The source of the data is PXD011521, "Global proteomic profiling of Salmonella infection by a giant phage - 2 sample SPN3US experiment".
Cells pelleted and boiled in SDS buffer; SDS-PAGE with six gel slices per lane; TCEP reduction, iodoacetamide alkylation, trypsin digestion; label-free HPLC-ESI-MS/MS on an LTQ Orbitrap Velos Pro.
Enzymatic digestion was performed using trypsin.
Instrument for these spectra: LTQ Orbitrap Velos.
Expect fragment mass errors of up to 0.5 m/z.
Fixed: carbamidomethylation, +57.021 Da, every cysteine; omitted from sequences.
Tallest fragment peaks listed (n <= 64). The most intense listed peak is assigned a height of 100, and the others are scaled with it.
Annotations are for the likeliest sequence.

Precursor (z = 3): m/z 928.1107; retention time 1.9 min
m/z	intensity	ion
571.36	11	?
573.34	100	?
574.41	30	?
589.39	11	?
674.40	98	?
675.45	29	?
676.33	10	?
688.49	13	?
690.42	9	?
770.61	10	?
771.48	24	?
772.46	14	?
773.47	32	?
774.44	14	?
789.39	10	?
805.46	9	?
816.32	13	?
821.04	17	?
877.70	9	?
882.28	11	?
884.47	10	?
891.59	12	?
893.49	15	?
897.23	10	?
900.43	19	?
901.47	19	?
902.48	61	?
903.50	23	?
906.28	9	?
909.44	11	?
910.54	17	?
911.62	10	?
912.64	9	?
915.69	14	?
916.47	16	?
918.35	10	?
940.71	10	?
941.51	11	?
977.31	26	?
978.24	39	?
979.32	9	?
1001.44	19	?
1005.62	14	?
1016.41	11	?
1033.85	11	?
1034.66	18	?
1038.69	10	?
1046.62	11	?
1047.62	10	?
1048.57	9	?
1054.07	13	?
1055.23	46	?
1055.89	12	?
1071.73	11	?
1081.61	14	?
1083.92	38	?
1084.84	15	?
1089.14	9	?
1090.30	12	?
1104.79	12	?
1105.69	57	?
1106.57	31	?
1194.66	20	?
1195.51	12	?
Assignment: none found